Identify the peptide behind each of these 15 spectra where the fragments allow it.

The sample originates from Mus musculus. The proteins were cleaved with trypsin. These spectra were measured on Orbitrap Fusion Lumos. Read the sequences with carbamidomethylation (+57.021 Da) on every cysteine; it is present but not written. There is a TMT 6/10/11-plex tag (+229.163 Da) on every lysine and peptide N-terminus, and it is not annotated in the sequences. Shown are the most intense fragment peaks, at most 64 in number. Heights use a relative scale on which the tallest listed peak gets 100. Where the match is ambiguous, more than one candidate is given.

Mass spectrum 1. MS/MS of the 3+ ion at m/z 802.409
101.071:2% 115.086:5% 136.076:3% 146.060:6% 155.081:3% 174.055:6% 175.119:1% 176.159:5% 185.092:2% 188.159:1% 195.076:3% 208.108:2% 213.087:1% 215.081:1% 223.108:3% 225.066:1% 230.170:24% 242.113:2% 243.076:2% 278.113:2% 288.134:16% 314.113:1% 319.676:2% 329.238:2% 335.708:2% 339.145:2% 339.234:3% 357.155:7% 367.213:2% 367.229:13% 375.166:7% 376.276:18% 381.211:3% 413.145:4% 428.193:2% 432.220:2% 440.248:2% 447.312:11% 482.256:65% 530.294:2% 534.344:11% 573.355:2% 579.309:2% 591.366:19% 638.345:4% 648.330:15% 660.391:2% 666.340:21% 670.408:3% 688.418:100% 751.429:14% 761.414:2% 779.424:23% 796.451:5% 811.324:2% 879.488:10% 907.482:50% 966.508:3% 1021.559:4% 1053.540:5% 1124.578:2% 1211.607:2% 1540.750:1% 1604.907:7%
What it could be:
1. HDPSLQPW(kyn)SASYDPGSAK: 0.90
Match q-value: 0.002
From protein: Carbonic anhydrase 3 (Ca3, P16015)
Peak annotations: 101.071 [immonium Q]; 136.076 [immonium Y]; 155.081 [internal-PG]; 185.092 [internal-PS]; 213.087 [internal-DP]; 230.170 [intact tag]; 242.113 [internal-PGS]; 278.113 [internal-W(kyn)S]; 288.134 [internal-PW(kyn)]; 335.708 [y5-H2O 2+]; 339.234 [a1]; 357.155 [internal-PW(kyn)S-H2O]; 367.229 [b1]; 375.166 [internal-PW(kyn)S]; 376.276 [y1]; 381.211 [b5-H2O 2+]; 447.312 [y2]; 482.256 [b2]; 534.344 [y3]; 573.355 [y4-H2O]; 579.309 [b3]; 591.366 [y4]; 638.345 [a4]; 648.330 [b4-H2O]; 666.340 [b4]; 670.408 [y5-H2O]; 688.418 [y5]; 751.429 [a5]; 761.414 [b5-H2O]; 779.424 [b5]; 879.488 [a6]; 907.482 [b6]; 966.508 [y7]; 1053.540 [y8]; 1124.578 [y9]; 1211.607 [y10]

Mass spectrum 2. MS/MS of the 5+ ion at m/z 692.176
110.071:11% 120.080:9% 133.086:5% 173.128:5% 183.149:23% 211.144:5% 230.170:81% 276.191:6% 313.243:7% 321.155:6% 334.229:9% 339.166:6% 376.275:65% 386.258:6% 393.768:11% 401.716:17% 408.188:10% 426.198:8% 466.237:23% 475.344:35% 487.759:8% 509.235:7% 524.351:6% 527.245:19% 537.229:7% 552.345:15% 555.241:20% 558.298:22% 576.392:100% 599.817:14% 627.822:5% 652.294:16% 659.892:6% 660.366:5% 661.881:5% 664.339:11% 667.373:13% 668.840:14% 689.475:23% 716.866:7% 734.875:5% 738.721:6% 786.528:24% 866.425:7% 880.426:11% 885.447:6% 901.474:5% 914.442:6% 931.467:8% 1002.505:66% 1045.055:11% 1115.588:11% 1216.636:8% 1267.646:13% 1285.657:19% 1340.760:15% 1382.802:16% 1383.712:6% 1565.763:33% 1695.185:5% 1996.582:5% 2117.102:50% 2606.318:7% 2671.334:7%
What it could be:
1. RSEAEEAITSFN(deam)GHKPPGSSEPITVK: 0.95
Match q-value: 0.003
From protein: ELAV-like protein 1 (Elavl1, P70372)
Peak annotations: 110.071 [immonium H]; 120.080 [immonium F]; 183.149 [internal-PI-CO]; 211.144 [internal-PI]; 230.170 [intact tag]; 339.166 [internal-PPGS]; 376.275 [y1]; 393.768 [y5 2+]; 401.716 [b5 2+]; 426.198 [internal-PPGSS]; 466.237 [b6 2+]; 475.344 [y2]; 552.345 [internal-GHK]; 555.241 [internal-PPGSSE]; 558.298 [b8 2+]; 576.392 [y3]; 599.817 [b9-H2O 2+]; 661.881 [y11-H2O 2+]; 667.373 [internal-N(deam)GHK]; 689.475 [y4]; 716.866 [b11-H2O 2+]; 738.721 [b16 3+]; 786.528 [y5]; 880.426 [b14 2+]; 914.442 [b6-NH3]; 931.467 [b6]; 1002.505 [b7]; 1115.588 [b8]; 1216.636 [b9]; 1285.657 [b10-H2O]; 1340.760 [y11]; 1565.763 [b12]; 2117.102 [b15]; 2671.334 [b21]

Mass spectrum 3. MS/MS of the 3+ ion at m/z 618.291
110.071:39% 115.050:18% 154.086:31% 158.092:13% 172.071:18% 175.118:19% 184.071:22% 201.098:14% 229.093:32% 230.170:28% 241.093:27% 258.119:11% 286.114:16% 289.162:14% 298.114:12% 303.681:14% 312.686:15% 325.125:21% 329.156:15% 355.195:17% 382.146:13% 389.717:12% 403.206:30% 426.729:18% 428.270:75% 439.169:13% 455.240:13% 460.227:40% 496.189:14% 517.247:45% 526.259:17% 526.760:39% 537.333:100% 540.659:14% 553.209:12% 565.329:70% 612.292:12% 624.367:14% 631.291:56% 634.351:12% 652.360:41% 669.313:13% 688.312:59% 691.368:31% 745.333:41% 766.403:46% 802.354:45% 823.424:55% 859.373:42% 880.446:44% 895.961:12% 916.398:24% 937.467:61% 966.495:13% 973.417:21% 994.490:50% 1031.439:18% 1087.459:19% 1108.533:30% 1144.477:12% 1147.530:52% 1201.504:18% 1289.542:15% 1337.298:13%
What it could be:
1. PTHSGGGGGGGGGGGGGGGGGGR: 0.90
Peak annotations: 110.071 [immonium H]; 115.050 [internal-GG]; 158.092 [y1-NH3]; 172.071 [internal-GGG]; 175.118 [y1]; 229.093 [internal-GGGG]; 230.170 [intact tag]; 289.162 [y3]; 329.156 [y4-NH3]; 355.195 [b5 2+]; 403.206 [y5]; 428.270 [b2]; 460.227 [y6]; 517.247 [y7]; 526.259 [b11 2+]; 537.333 [a3]; 565.329 [b3]; 612.292 [precursor-H2O 3+]; 624.367 [a4]; 631.291 [y9]; 634.351 [b4-H2O]; 652.360 [b4]; 688.312 [y10]; 691.368 [b5-H2O]; 745.333 [y11]; 766.403 [b6]; 802.354 [y12]; 823.424 [b7]; 859.373 [y13]; 880.446 [b8]; 916.398 [y14]; 937.467 [b9]; 966.495 [a10]; 973.417 [y15]; 994.490 [b10]; 1087.459 [y17]; 1108.533 [b12]; 1144.477 [y18]; 1201.504 [y19]

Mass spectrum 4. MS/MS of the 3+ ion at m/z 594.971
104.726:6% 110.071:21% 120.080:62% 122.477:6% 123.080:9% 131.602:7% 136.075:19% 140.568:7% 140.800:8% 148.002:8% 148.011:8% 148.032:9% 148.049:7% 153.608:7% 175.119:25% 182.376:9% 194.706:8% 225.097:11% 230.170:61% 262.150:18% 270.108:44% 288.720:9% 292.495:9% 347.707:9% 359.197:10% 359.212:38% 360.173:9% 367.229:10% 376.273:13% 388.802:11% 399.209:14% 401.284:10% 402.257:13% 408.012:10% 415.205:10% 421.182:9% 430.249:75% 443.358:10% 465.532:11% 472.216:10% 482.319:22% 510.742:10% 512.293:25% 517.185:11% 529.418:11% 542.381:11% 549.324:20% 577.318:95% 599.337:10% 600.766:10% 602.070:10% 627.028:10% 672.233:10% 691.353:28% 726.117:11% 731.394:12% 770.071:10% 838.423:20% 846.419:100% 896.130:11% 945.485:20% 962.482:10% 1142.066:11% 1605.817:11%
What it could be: unknown

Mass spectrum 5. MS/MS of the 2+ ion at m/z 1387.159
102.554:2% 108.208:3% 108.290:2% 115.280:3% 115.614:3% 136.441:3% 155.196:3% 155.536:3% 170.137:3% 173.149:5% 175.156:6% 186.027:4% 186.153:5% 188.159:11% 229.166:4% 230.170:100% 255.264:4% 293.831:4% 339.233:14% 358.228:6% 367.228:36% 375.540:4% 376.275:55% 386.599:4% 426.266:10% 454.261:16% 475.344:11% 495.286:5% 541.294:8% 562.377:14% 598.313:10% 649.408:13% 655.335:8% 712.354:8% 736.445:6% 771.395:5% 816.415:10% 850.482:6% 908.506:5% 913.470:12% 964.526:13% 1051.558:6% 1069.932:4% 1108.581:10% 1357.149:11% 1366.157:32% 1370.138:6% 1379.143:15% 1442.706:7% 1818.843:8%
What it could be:
1. HSSGGGSRGGSSSGGGYGSGGGGSSSVK picked at isotope +1: 0.90
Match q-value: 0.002
From protein: Keratin, type II cytoskeletal 2 epidermal (KRT2, P35908)
Peak annotations: 230.170 [intact tag]; 339.233 [a1]; 367.228 [b1]; 376.275 [y1]; 426.266 [a2]; 454.261 [b2]; 475.344 [y2]; 541.294 [b3]; 562.377 [y3]; 598.313 [b4]; 649.408 [y4]; 655.335 [b5]; 712.354 [b6]; 736.445 [y5]; 850.482 [y7]; 964.526 [y9]; 1051.558 [y10]; 1108.581 [y11]; 1442.706 [y15]

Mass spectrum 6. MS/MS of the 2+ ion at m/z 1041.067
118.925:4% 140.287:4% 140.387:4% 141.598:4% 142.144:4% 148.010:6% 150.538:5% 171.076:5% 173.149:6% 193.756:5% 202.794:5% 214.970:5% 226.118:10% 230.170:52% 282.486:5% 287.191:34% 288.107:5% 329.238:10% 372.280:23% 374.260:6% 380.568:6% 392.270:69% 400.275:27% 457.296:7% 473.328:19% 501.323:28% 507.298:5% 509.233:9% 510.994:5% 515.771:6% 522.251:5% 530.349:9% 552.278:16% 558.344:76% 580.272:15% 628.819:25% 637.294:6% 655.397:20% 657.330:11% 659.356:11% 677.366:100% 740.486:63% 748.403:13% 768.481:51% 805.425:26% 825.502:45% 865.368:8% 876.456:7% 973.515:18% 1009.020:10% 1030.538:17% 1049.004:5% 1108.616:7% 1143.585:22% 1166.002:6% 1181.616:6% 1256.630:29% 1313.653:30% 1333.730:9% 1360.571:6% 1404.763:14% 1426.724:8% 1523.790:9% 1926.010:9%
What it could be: no reliable match

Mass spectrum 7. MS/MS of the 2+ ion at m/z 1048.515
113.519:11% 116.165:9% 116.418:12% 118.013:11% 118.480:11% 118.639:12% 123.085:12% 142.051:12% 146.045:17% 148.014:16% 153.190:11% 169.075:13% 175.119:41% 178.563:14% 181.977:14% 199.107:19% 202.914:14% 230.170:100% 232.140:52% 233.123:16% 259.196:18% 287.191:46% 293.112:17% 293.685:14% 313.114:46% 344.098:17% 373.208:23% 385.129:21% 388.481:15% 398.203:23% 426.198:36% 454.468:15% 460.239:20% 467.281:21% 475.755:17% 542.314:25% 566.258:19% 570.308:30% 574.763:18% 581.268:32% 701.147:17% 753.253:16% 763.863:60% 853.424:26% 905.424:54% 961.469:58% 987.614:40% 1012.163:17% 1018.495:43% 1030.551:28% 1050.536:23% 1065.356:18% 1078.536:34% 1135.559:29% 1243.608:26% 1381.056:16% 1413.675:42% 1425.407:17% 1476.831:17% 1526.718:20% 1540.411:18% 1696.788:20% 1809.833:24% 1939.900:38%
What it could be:
1. GP(ox)P(ox)GP(ox)P(ox)GPQGPP(ox)GIGYEGR: 0.70
Peak annotations: 175.119 [y1]; 230.170 [intact tag]; 232.140 [y2]; 259.196 [a1]; 287.191 [b1]; 293.112 [internal-YE]; 542.314 [a4]; 566.258 [internal-P(ox)P(ox)GPQG]; 570.308 [b4]; 581.268 [y5]; 763.863 [y15 2+]; 853.424 [b7]; 905.424 [y18 2+]; 961.469 [y9]; 1018.495 [y10]; 1050.536 [a9]; 1078.536 [b9]; 1135.559 [b10]; 1243.608 [y12]; 1413.675 [y14]; 1526.718 [y15]; 1696.788 [y17]; 1809.833 [y18]

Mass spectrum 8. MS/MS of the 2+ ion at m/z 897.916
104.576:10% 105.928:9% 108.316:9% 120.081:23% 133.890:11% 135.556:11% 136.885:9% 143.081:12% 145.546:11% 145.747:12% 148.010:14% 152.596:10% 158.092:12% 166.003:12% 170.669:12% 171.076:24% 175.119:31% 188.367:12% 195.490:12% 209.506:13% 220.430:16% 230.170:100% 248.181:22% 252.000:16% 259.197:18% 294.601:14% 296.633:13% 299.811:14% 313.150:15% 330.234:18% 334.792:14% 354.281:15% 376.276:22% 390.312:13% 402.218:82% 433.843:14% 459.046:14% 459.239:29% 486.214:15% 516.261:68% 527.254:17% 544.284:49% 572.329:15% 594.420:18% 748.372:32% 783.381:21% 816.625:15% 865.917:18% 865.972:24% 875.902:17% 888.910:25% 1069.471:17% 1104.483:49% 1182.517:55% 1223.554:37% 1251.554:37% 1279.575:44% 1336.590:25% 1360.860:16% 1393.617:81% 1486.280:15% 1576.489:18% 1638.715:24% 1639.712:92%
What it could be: no confident match

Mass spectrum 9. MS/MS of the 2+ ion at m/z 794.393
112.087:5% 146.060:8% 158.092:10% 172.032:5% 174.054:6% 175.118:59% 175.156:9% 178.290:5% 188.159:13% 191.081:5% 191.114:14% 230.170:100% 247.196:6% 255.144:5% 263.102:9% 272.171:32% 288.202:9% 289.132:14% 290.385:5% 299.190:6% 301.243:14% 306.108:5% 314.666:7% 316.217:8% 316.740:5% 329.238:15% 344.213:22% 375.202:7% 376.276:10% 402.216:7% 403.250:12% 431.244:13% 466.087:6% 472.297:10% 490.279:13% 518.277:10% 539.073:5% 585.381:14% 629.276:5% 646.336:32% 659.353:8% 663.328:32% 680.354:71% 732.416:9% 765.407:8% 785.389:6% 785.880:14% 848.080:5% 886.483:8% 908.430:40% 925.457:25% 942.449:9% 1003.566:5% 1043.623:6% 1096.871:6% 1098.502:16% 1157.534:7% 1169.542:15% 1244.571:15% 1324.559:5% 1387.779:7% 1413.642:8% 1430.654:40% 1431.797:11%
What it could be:
1. NSSQFDW(kyn)ALMR: 0.90
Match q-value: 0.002
From protein: Leucine-rich PPR motif-containing protein, mitochondrial (Lrpprc, Q6PB66)
Peak annotations: 112.087 [immonium R-NH3]; 158.092 [y1-NH3]; 175.118 [y1]; 230.170 [intact tag]; 263.102 [internal-FD]; 289.132 [y2-NH3]; 306.108 [internal-DW(kyn)]; 316.217 [a1]; 344.213 [b1]; 375.202 [internal-W(kyn)AL]; 402.216 [y3-NH3]; 403.250 [a2]; 431.244 [b2]; 490.279 [y4]; 518.277 [b3]; 646.336 [b4]; 663.328 [y5-NH3]; 680.354 [y5]; 785.389 [precursor-H2O 2+]; 785.880 [precursor-NH3 2+]; 908.430 [b6]; 942.449 [y7]; 1098.502 [b7]; 1157.534 [y9]; 1169.542 [b8]; 1244.571 [y10]

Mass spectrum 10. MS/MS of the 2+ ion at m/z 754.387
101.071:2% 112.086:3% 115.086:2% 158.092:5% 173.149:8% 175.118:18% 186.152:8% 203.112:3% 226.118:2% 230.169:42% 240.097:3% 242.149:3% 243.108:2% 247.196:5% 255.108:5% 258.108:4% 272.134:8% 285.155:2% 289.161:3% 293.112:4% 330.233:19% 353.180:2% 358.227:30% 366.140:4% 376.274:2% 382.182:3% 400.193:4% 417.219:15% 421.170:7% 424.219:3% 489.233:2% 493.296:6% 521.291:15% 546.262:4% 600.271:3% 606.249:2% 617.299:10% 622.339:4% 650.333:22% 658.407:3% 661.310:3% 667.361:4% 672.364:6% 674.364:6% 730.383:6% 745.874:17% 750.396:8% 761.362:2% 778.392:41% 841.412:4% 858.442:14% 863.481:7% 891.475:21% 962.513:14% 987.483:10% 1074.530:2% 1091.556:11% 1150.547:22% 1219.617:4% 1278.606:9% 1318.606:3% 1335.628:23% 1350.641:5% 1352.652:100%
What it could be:
1. QYEQLAEQNR: 0.99
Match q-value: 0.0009
From protein: Keratin, type I cytoskeletal 10 (KRT10, P13645)
Cleavage: one end was not made by the enzyme
Peak annotations: 101.071 [immonium Q]; 112.086 [immonium R-NH3]; 158.092 [y1-NH3]; 175.118 [y1]; 230.169 [intact tag]; 240.097 [internal-EQ-H2O]; 242.149 [internal-QL]; 243.108 [internal-QN]; 258.108 [internal-EQ]; 272.134 [y2-NH3]; 289.161 [y2]; 293.112 [internal-YE]; 330.233 [a1]; 358.227 [b1]; 400.193 [y3-NH3]; 417.219 [y3]; 421.170 [internal-YEQ]; 493.296 [a2]; 521.291 [b2]; 546.262 [y4]; 600.271 [y5-NH3]; 617.299 [y5]; 622.339 [a3]; 650.333 [b3]; 730.383 [y6]; 745.874 [precursor-NH3 2+]; 750.396 [a4]; 761.362 [b4-NH3]; 778.392 [b4]; 841.412 [y7-NH3]; 858.442 [y7]; 863.481 [a5]; 891.475 [b5]; 962.513 [b6]; 987.483 [y8]; 1074.530 [b7-NH3]; 1091.556 [b7]; 1150.547 [y9]; 1219.617 [b8]

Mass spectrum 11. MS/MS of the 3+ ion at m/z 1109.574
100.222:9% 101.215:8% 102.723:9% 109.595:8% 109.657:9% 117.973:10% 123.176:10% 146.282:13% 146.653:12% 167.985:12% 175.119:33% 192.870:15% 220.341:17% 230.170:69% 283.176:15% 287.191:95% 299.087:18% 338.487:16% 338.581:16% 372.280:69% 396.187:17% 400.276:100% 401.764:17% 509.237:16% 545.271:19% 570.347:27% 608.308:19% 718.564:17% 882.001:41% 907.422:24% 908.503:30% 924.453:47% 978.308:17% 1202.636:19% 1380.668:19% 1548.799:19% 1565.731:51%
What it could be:
1. GLP(ox)GPP(ox)GAVGPAGKDGEAGAQGAP(ox)GPAGPAGER: 0.25
2. GLP(ox)GPP(ox)GAVGPAGKDGEAGAQGAPGPAGP(ox)AGER: 0.10
Positional isomers that this scan does not fully resolve.
Peak annotations, taking the likeliest candidate: 175.119 [y1]; 230.170 [intact tag]; 287.191 [b1]; 372.280 [a2]; 396.187 [internal-P(ox)GPAG]; 400.276 [b2]; 509.237 [internal-P(ox)GPP(ox)GA]; 570.347 [b4]; 907.422 [y10-NH3]; 908.503 [b8]; 924.453 [y10]; 1565.731 [y18]

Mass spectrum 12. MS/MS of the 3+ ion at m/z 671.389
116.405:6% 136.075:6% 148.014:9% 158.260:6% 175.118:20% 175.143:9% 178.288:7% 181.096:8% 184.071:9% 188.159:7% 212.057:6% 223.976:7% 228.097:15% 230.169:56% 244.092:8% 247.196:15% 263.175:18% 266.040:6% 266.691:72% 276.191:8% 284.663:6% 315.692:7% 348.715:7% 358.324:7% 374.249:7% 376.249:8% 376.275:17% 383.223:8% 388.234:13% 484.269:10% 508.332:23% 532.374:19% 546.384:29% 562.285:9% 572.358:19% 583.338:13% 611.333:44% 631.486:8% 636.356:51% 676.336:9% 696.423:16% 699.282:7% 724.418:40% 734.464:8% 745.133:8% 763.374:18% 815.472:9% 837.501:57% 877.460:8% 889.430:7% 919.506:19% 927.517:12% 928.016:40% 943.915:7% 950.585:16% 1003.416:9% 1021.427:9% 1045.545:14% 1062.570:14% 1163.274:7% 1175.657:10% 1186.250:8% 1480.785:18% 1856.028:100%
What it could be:
1. H(ox)EVLLISAEQDKR: 0.90
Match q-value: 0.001
From protein: Vigilin (Hdlbp, Q8VDJ3)
Peak annotations: 175.118 [y1]; 230.169 [intact tag]; 244.092 [internal-QD]; 266.691 [y2 2+]; 315.692 [y3-NH3 2+]; 383.223 [b1]; 388.234 [y4 2+]; 484.269 [a2]; 532.374 [y2]; 583.338 [a3]; 611.333 [b3]; 636.356 [y9-NH3 2+]; 696.423 [a4]; 724.418 [b4]; 815.472 [y12 2+]; 837.501 [b5]; 950.585 [b6]; 1045.545 [y7-NH3]; 1062.570 [y7]; 1175.657 [y8]; 1480.785 [b11]

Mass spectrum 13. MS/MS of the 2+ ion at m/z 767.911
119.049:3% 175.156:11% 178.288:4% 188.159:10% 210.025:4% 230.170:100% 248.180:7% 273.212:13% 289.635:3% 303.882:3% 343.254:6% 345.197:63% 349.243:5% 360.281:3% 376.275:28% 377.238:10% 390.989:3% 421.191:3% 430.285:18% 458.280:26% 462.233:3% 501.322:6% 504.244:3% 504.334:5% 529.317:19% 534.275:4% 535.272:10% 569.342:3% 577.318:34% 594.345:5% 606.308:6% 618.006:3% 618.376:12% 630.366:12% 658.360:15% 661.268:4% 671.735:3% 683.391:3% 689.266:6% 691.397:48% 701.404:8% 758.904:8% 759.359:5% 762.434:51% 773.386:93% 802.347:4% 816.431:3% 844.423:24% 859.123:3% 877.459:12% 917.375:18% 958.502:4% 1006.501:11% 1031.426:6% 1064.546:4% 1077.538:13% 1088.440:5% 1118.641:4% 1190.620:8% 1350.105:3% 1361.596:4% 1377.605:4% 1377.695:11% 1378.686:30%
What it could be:
1. DLAEDAPW(diox)K: 0.90
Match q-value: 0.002
Peak annotations: 230.170 [intact tag]; 345.197 [b1]; 376.275 [y1]; 430.285 [a2]; 458.280 [b2]; 501.322 [a3]; 529.317 [b3]; 577.318 [y2-NH3]; 594.345 [y2]; 630.366 [a4]; 658.360 [b4]; 691.397 [y3]; 758.904 [precursor-H2O 2+]; 762.434 [y4]; 773.386 [b5]; 816.431 [a6]; 844.423 [b6]; 877.459 [y5]; 1006.501 [y6]; 1077.538 [y7]; 1190.620 [y8]

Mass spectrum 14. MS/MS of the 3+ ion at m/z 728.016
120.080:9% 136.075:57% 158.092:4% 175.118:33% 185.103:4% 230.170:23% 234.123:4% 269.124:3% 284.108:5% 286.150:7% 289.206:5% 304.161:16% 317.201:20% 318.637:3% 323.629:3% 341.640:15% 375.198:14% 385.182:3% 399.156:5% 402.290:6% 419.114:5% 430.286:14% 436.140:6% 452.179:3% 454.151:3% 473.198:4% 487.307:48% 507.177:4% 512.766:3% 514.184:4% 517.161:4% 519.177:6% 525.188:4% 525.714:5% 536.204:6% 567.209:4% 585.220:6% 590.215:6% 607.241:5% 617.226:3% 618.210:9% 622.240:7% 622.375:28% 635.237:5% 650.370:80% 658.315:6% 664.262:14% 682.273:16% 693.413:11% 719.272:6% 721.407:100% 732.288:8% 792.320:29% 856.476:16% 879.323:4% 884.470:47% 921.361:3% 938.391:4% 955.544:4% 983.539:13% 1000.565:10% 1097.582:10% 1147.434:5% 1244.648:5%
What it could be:
1. SLGYAYVNFQQPADAER + an aluminium ion in place of three protons (+23.958 Da) (site open): 0.90
Peak annotations: 120.080 [immonium F]; 136.075 [immonium Y]; 158.092 [y1-NH3]; 175.118 [y1]; 230.170 [intact tag]; 284.108 [y5-H2O 2+]; 286.150 [y2-H2O]; 289.206 [a1]; 304.161 [y2]; 317.201 [b1]; 341.640 [y6 2+]; 375.198 [y3]; 402.290 [a2]; 430.286 [b2]; 436.140 [internal-QPAD(al)]; 487.307 [b3]; 514.184 [y4]; 567.209 [y5-H2O]; 585.220 [y5]; 622.375 [a4]; 650.370 [b4]; 664.262 [y6-H2O]; 682.273 [y6]; 693.413 [a5]; 721.407 [b5]; 792.320 [y7-H2O]; 856.476 [a6]; 884.470 [b6]; 921.361 [y8-NH3]; 938.391 [y8]; 955.544 [a7]; 983.539 [b7]; 1097.582 [b8]; 1244.648 [b9]

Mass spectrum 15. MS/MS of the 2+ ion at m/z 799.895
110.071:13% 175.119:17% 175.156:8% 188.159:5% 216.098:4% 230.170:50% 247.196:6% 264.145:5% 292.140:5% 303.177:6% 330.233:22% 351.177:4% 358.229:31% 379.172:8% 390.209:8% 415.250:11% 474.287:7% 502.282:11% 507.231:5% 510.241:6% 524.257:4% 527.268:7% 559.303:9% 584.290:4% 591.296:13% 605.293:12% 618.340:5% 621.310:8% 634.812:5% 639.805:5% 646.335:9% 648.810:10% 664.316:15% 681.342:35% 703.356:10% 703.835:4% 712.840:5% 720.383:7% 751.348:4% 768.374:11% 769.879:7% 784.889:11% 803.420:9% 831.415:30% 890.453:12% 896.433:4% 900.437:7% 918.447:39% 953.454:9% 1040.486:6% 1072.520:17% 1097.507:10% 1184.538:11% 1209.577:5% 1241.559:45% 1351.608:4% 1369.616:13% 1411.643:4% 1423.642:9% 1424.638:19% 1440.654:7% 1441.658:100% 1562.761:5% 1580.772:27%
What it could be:
1. QGSGSGQSPGHSQR: 0.75
Peak annotations: 110.071 [immonium H]; 175.119 [y1]; 216.098 [internal-QS]; 230.170 [intact tag]; 292.140 [internal-PGH]; 303.177 [y2]; 330.233 [a1]; 358.229 [b1]; 379.172 [internal-SPGH]; 390.209 [y3]; 415.250 [b2]; 474.287 [a3]; 502.282 [b3]; 507.231 [internal-PGHSQ]; 510.241 [y4-NH3]; 527.268 [y4]; 559.303 [b4]; 584.290 [y5]; 605.293 [b11 2+]; 618.340 [a5]; 639.805 [b12-H2O 2+]; 646.335 [b5]; 648.810 [b12 2+]; 664.316 [y6-NH3]; 681.342 [y6]; 703.356 [b6]; 703.835 [b13-H2O 2+]; 712.840 [b13 2+]; 751.348 [y7-NH3]; 768.374 [y7]; 803.420 [a7]; 831.415 [b7]; 890.453 [a8]; 896.433 [y8]; 900.437 [b8-H2O]; 918.447 [b8]; 953.454 [y9]; 1040.486 [y10]; 1072.520 [b10]; 1097.507 [y11]; 1184.538 [y12]; 1209.577 [b11]; 1241.559 [y13]